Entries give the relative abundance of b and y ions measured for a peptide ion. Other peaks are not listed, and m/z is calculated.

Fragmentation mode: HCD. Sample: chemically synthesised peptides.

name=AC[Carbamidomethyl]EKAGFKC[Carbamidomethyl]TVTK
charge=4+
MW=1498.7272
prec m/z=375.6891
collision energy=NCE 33
| mass | I | label |
| :-: | :-: | :-: |
| 147.113 | 759 | y1 |
| 232.075 | 171 | b2 |
| 248.160 | 999 | y2 |
| 304.657 | 42 | y5^2 |
| 347.229 | 213 | y3 |
| 361.118 | 26 | b3 |
| 368.705 | 139 | y6^2 |
| 442.239 | 99 | y7^2 |
| 448.277 | 249 | y4 |
| 470.750 | 158 | y8^2 |
| 476.904 | 134 | y12^3 |
| 489.213 | 95 | b4 |
| 506.268 | 217 | y9^2 |
| 560.250 | 42 | b5 |
| 570.316 | 90 | y10^2 |
| 608.307 | 601 | y5 |
| 634.837 | 31 | y11^2 |
| 736.402 | 203 | y6 |
| 883.471 | 17 | y7 |
| 940.492 | 44 | y8 |
| 1011.529 | 49 | y9 |

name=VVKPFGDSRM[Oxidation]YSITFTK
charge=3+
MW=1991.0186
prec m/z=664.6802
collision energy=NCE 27
| mass | I | label |
| :-: | :-: | :-: |
| 147.113 | 39 | y1 |
| 199.144 | 58 | b2 |
| 248.160 | 40 | y2 |
| 327.239 | 14 | b3 |
| 395.229 | 21 | y3 |
| 424.292 | 6 | b4 |
| 496.277 | 23 | y4 |
| 609.361 | 3 | y5 |
| 625.316 | 231 | y10^2 |
| 682.829 | 3 | y11^2 |
| 696.393 | 4 | y6 |
| 711.340 | 23 | y12^2 |
| 743.409 | 48 | b7 |
| 748.882 | 5 | b13^2 |
| 784.874 | 46 | y13^2 |
| 799.406 | 11 | b14^2 |
| 833.401 | 999 | y14^2 |
| 859.456 | 6 | y7 |
| 872.940 | 7 | b15^2 |
| 897.448 | 185 | y15^2 |
| 923.464 | 5 | b16^2 |
| 946.982 | 10 | y16^2 |
| 1006.491 | 2 | y8 |
| 1249.625 | 6 | y10 |

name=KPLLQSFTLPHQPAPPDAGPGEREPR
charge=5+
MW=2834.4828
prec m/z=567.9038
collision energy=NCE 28
| mass | I | label |
| :-: | :-: | :-: |
| 175.119 | 15 | y1 |
| 226.155 | 22 | b2 |
| 272.172 | 263 | y2 |
| 279.161 | 8 | y4^2 |
| 280.816 | 3 | y7^3 |
| 290.694 | 42 | b5^2 |
| 334.211 | 25 | b6^2 |
| 339.239 | 39 | b3 |
| 372.193 | 3 | y6^2 |
| 394.195 | 75 | y11^3 |
| 401.214 | 4 | y3 |
| 407.745 | 17 | b7^2 |
| 420.720 | 22 | y7^2 |
| 426.546 | 999 | y12^3 |
| 452.323 | 82 | b4 |
| 458.269 | 122 | b8^2 |
| 464.266 | 30 | b12^3 |
| 482.576 | 6 | y14^3 |
| 484.749 | 339 | y9^2 |
| 496.617 | 11 | b13^3 |
| 514.811 | 21 | b9^2 |
| 520.296 | 11 | b14^3 |
| 525.262 | 5 | y15^3 |
| 542.263 | 147 | y10^2 |
| 552.647 | 9 | b15^3 |
| 557.315 | 10 | y4 |
| 570.948 | 35 | y16^3 |
| 580.382 | 59 | b5 |
| 590.789 | 919 | y11^2 |
| 603.299 | 225 | y17^3 |
| 631.866 | 36 | b11^2 |
| 639.315 | 769 | y12^2 |
| 640.994 | 25 | y18^3 |
| 667.414 | 106 | b6 |
| 674.677 | 108 | y19^3 |
| 695.896 | 363 | b12^2 |
| 723.360 | 183 | y14^2 |
| 723.699 | 30 | y20^3 |
| 744.422 | 24 | b13^2 |
| 752.710 | 51 | y21^3 |
| 779.941 | 352 | b14^2 |
| 787.390 | 28 | y15^2 |
| 814.482 | 26 | b7 |
| 855.919 | 8 | y16^2 |
| 904.445 | 15 | y17^2 |
| 915.530 | 40 | b8 |
| 934.507 | 6 | b17^2 |
| 1028.614 | 23 | b9 |
| 1262.726 | 10 | b11 |

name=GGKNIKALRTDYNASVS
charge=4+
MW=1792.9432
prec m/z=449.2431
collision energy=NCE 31
| mass | I | label |
| :-: | :-: | :-: |
| 106.050 | 657 | y1 |
| 115.050 | 15 | b2 |
| 205.118 | 97 | y2 |
| 243.145 | 62 | b3 |
| 299.687 | 26 | b6^2 |
| 357.188 | 105 | b4 |
| 385.560 | 106 | b11^3 |
| 439.914 | 108 | b12^3 |
| 470.272 | 178 | b5 |
| 477.928 | 548 | b13^3 |
| 501.607 | 71 | b14^3 |
| 577.836 | 203 | b11^2 |
| 598.367 | 33 | b6 |
| 659.367 | 487 | b12^2 |
| 716.389 | 999 | b13^2 |
| 751.907 | 464 | b14^2 |
| 795.423 | 228 | b15^2 |

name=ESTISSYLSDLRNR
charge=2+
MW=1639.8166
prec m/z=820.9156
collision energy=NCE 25
| mass | I | label |
| :-: | :-: | :-: |
| 175.119 | 104 | y1 |
| 289.162 | 63 | y2 |
| 318.130 | 89 | b3 |
| 431.214 | 47 | b4 |
| 518.246 | 34 | b5 |
| 518.780 | 72 | y8^2 |
| 558.347 | 999 | y4 |
| 562.296 | 54 | y9^2 |
| 605.278 | 36 | b6 |
| 605.812 | 46 | y10^2 |
| 662.354 | 58 | y11^2 |
| 673.374 | 65 | y5 |
| 712.878 | 75 | y12^2 |
| 756.394 | 735 | y13^2 |
| 760.406 | 72 | y6 |
| 768.341 | 52 | b7 |
| 873.490 | 60 | y7 |
| 881.425 | 43 | b8 |
| 1083.484 | 247 | b10 |
| 1123.585 | 28 | y9 |
| 1210.617 | 82 | y10 |
| 1352.669 | 27 | b12 |
| 1466.712 | 76 | b13 |

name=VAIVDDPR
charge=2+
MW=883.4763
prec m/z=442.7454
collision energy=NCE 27
| mass | I | label |
| :-: | :-: | :-: |
| 171.113 | 210 | b2 |
| 175.119 | 21 | y1 |
| 272.172 | 999 | y2 |
| 284.197 | 117 | b3 |
| 301.151 | 6 | y5^2 |
| 357.693 | 28 | y6^2 |
| 383.265 | 12 | b4 |
| 387.199 | 24 | y3 |
| 393.211 | 2 | y7^2 |
| 498.292 | 3 | b5 |
| 502.226 | 136 | y4 |
| 601.294 | 275 | y5 |
| 613.319 | 7 | b6 |
| 714.378 | 232 | y6 |
| 785.415 | 110 | y7 |

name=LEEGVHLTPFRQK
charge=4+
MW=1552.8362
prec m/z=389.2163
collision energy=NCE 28
| mass | I | label |
| :-: | :-: | :-: |
| 147.113 | 579 | y1 |
| 243.134 | 323 | b2 |
| 338.200 | 821 | y5^2 |
| 342.866 | 179 | y8^3 |
| 388.724 | 535 | y6^2 |
| 394.896 | 267 | y10^3 |
| 437.910 | 173 | y11^3 |
| 445.266 | 150 | y7^2 |
| 513.796 | 627 | y8^2 |
| 578.341 | 276 | y4 |
| 591.841 | 660 | y10^2 |
| 656.362 | 159 | y11^2 |
| 675.394 | 999 | y5 |
| 776.441 | 222 | y6 |
| 889.525 | 174 | y7 |

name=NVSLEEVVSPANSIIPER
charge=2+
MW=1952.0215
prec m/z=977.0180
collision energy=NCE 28
| mass | I | label |
| :-: | :-: | :-: |
| 175.119 | 70 | y1 |
| 214.119 | 262 | b2 |
| 301.151 | 94 | b3 |
| 401.214 | 999 | y3 |
| 414.235 | 32 | b4 |
| 514.298 | 166 | y4 |
| 542.293 | 23 | y10^2 |
| 543.277 | 121 | b5 |
| 672.320 | 228 | b6 |
| 714.414 | 50 | y6 |
| 771.388 | 312 | b7 |
| 828.457 | 78 | y7 |
| 870.457 | 178 | b8 |
| 870.462 | 178 | y16^2 |
| 957.489 | 109 | b9 |
| 996.547 | 764 | y9 |
| 1083.579 | 933 | y10 |
| 1182.648 | 648 | y11 |
| 1239.622 | 23 | b12 |
| 1281.716 | 201 | y12 |
| 1326.654 | 26 | b13 |
| 1410.759 | 180 | y13 |
| 1539.801 | 127 | y14 |
| 1739.917 | 33 | y16 |

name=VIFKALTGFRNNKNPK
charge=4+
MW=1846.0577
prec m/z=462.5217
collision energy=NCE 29
| mass | I | label |
| :-: | :-: | :-: |
| 147.113 | 25 | y1 |
| 213.160 | 120 | b2 |
| 244.166 | 184 | y2 |
| 358.208 | 35 | y3 |
| 358.865 | 7 | y9^3 |
| 360.228 | 5 | b3 |
| 392.548 | 35 | y10^3 |
| 430.242 | 9 | y11^3 |
| 435.749 | 9 | y7^2 |
| 486.303 | 4 | y4 |
| 496.620 | 244 | y13^3 |
| 497.293 | 62 | b13^3 |
| 509.283 | 28 | y8^2 |
| 535.307 | 5 | b14^3 |
| 537.794 | 193 | y9^2 |
| 545.642 | 897 | y14^3 |
| 583.337 | 519 | y15^3 |
| 588.318 | 295 | y10^2 |
| 600.346 | 5 | y5 |
| 624.367 | 5 | b11^2 |
| 644.860 | 222 | y11^2 |
| 680.378 | 999 | y12^2 |
| 681.388 | 191 | b12^2 |
| 744.426 | 286 | y13^2 |
| 745.436 | 64 | b13^2 |
| 817.960 | 74 | y14^2 |

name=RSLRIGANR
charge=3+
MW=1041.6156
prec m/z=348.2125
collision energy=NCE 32
| mass | I | label |
| :-: | :-: | :-: |
| 175.119 | 550 | y1 |
| 180.603 | 14 | y3^2 |
| 244.140 | 162 | b2 |
| 257.166 | 214 | b4^2 |
| 289.162 | 119 | y2 |
| 342.219 | 130 | b6^2 |
| 343.706 | 35 | y6^2 |
| 357.224 | 339 | b3 |
| 360.199 | 150 | y3 |
| 377.738 | 154 | b7^2 |
| 400.248 | 127 | y7^2 |
| 417.220 | 999 | y4 |
| 434.759 | 226 | b8^2 |
| 443.764 | 820 | y8^2 |
| 530.305 | 378 | y5 |

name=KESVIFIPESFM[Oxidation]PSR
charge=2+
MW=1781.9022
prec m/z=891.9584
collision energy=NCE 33
| mass | I | label |
| :-: | :-: | :-: |
| 175.119 | 41 | y1 |
| 258.145 | 197 | b2 |
| 345.177 | 60 | b3 |
| 359.204 | 76 | y3 |
| 444.245 | 149 | b4 |
| 483.721 | 14 | y8^2 |
| 506.239 | 12 | y4 |
| 522.292 | 10 | b9^2 |
| 557.329 | 185 | b5 |
| 653.308 | 13 | y5 |
| 704.398 | 268 | b6 |
| 740.340 | 65 | y6 |
| 817.482 | 255 | b7 |
| 869.382 | 30 | y7 |
| 966.435 | 999 | y8 |
| 1043.577 | 9 | b9 |
| 1079.519 | 226 | y9 |
| 1226.587 | 394 | y10 |
| 1339.672 | 175 | y11 |
| 1438.740 | 34 | y12 |
| 1525.772 | 72 | y13 |
| 1654.815 | 31 | y14 |